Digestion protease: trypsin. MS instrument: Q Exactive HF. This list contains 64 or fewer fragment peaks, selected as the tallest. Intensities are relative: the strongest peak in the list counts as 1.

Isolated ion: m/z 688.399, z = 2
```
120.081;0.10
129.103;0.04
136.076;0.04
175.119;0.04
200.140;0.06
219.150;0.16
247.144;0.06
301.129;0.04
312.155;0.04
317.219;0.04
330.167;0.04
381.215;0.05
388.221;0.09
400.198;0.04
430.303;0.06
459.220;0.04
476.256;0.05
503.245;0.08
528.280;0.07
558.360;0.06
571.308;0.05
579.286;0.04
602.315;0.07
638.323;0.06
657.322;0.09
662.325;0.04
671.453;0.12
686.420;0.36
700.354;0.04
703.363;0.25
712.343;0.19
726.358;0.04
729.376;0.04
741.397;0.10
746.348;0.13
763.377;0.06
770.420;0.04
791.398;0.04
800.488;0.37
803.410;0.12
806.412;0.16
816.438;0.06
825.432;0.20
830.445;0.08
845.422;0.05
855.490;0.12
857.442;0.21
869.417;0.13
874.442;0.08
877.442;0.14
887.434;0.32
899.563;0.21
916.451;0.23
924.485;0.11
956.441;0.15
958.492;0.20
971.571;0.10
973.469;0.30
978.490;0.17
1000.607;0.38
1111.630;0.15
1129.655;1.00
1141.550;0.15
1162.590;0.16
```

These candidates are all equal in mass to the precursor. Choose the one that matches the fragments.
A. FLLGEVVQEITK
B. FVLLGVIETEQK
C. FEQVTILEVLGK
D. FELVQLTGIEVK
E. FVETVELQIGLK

FVETVELQIGLK, listed as E.

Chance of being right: 0.99
Explained peaks:
ion	m/z
imm. F	120.081
y1-H2O	129.103
a2	219.150
b2	247.144
internal VET-H2O	312.155
y3	317.219
internal VET	330.167
y4	430.303
b4-H2O	459.220
y5	558.360
y6	671.453
y7	800.488
y8	899.563
y9	1000.607
y10-H2O	1111.630
y10	1129.655